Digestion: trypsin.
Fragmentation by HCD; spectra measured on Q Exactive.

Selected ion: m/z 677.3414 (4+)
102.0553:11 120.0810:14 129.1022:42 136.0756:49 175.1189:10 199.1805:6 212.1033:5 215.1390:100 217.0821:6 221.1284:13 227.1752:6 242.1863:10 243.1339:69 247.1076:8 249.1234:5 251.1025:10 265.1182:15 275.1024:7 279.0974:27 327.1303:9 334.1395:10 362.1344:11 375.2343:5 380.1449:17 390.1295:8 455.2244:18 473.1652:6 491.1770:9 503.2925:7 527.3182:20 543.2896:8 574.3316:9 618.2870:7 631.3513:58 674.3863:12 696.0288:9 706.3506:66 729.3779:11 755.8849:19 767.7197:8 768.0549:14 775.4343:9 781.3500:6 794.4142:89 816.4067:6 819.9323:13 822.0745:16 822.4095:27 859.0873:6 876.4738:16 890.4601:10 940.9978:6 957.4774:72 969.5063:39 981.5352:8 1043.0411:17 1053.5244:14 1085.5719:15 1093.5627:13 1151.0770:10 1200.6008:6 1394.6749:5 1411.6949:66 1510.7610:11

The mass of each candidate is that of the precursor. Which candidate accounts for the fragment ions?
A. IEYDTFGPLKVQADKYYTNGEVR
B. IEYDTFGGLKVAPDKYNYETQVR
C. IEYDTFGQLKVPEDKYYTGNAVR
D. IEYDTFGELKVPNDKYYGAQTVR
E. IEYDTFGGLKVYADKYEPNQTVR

Answer D: IEYDTFGELKVPNDKYYGAQTVR.

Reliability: confident, 99%
Explained peaks:
immonium E 102.0553
immonium F 120.0810
immonium Y 136.0756
y1 175.1189
int PN 212.1033
a2 215.1390
int DT 217.0821
int TF-CO 221.1284
int LK 242.1863
b2 243.1339
int TF 249.1234
int YD-CO 251.1025
int YD 279.0974
int PND 327.1303
int FGE 334.1395
int YDT-H2O 362.1344
y3 375.2343
int YDT 380.1449
int KYY 455.2244
y4 503.2925
y9++ 543.2896
y5 574.3316
int PNDKY 618.2870
y6 631.3513
y12++ 706.3506
y19+++ 729.3779
y13++ 755.8849
y20+++ 767.7197
y20+++ isotope 768.0549
int PNDKYY 781.3500
y7 794.4142
y14++ 819.9323
y21+++ 822.0745
y21+++ isotope 822.4095
y15++ 876.4738
y16++ 940.9978
y8 957.4774
y17++ 969.5063
y18++ 1043.0411
y9 1085.5719
y19++ 1093.5627
y20++ 1151.0770
y10 1200.6008
y12-NH3 1394.6749
y12 1411.6949
y13 1510.7610